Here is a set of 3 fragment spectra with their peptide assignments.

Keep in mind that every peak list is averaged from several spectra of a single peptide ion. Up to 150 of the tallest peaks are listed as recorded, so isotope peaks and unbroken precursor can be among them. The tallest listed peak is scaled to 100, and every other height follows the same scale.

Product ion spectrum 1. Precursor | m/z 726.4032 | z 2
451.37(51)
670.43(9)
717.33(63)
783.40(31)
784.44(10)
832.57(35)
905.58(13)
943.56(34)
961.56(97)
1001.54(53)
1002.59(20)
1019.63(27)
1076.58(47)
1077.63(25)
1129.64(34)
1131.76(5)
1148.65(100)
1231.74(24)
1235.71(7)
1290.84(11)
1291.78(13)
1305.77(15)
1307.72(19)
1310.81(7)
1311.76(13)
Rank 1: [iTRAQ8plex]-ADEYFAK[iTRAQ8plex]
Reliability: 0.99
Molecular formula: C53[13C]14H102N14[15N]2O19; Bonds covered: 5 of 6
Peak assignments: 451.37 y1; 832.57 y4; 961.56 y5; 1076.58 y6; 783.40 b4; 1001.54 b6; 717.33 p-H2O++; 784.44 b4 isotope; 1002.59 b6 isotope; 1077.63 y6 isotope

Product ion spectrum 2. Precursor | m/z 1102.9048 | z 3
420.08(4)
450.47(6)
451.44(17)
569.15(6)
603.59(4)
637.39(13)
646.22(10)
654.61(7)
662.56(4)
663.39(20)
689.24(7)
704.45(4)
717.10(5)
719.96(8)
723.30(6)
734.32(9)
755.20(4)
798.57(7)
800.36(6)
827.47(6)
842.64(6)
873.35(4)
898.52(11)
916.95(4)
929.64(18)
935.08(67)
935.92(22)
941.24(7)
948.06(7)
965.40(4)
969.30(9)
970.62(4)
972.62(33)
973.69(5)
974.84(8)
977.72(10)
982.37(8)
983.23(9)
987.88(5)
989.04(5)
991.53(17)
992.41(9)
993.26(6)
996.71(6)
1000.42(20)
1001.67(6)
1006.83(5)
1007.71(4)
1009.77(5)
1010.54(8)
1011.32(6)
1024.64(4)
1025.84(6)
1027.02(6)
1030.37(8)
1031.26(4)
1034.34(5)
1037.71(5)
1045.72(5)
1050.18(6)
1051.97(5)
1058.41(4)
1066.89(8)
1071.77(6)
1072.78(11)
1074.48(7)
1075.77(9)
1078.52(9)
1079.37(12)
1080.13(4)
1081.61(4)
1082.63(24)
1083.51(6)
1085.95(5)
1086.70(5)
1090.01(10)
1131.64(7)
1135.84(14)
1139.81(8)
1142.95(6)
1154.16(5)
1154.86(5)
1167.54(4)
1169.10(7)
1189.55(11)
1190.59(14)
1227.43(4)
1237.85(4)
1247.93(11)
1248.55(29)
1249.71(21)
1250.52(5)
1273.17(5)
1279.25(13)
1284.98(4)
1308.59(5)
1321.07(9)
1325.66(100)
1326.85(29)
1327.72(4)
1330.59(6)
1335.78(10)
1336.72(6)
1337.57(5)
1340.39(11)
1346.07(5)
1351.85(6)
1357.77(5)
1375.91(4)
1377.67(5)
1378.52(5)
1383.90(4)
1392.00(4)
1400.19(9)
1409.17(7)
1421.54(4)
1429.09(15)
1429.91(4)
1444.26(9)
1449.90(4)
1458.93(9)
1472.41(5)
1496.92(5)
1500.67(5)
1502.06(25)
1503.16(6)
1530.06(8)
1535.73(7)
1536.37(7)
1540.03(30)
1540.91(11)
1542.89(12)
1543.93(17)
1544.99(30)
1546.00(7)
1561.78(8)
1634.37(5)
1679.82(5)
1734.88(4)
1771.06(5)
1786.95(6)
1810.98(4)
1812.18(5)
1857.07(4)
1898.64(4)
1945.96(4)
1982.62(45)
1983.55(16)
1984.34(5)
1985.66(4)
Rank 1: [iTRAQ8plex]-DILNLVYIC[Carbamidomethyl]QC[Carbamidomethyl]N[Deamidated]GLPEVAEYWK[iTRAQ8plex]
Reliability: 0.85
Not ruled out: [iTRAQ8plex]-DILNLVYIC[Carbamidomethyl]Q[Deamidated]C[Carbamidomethyl]NGLPEVAEYWK[iTRAQ8plex] 0.15
Molecular formula: C136[13C]14H232N34[15N]2O43S2; Bonds covered: 11 of 21
Peak assignments (first sequence): 451.44 y1; 637.39 y2; 800.36 y3; 929.64 y4; 1000.42 y5; 1325.66 y8; 663.39 y8++; 719.96 y9++; 1086.70 y15++; 1444.26 y21++; 646.22 b3; 972.62 b6; 1135.84 b7; 935.08 b13++; 991.53 b14++; 1189.55 b18++; 1335.78 b20++; 1429.09 b21++; 1081.61 y6-H2O; 1082.63 y6-NH3; 973.69 b6 isotope; 1083.51 y6-NH3 isotope; 1326.85 y8 isotope

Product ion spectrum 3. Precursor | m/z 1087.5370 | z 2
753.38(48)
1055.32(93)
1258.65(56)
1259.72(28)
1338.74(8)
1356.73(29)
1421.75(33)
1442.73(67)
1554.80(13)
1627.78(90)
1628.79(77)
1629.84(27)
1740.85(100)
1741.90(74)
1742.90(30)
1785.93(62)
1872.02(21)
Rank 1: [iTRAQ8plex]-EIGQSNPDIYFTDSAGR
Reliability: 0.90
Molecular formula: C87[13C]7H144N25[15N]O33; Bonds covered: 6 of 16
Peak assignments: 753.38 y7; 1442.73 y13; 1627.78 y15; 1740.85 y16; 1258.65 b9; 1421.75 b10; 1872.02 b14; 1338.74 y12-NH3; 1259.72 b9 isotope; 1628.79 y15 isotope; 1741.90 y16 isotope

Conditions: Sample: Arabidopsis thaliana. Fragment ions were generated by CID. Fragment masses are of low resolution, good to about 0.5 m/z.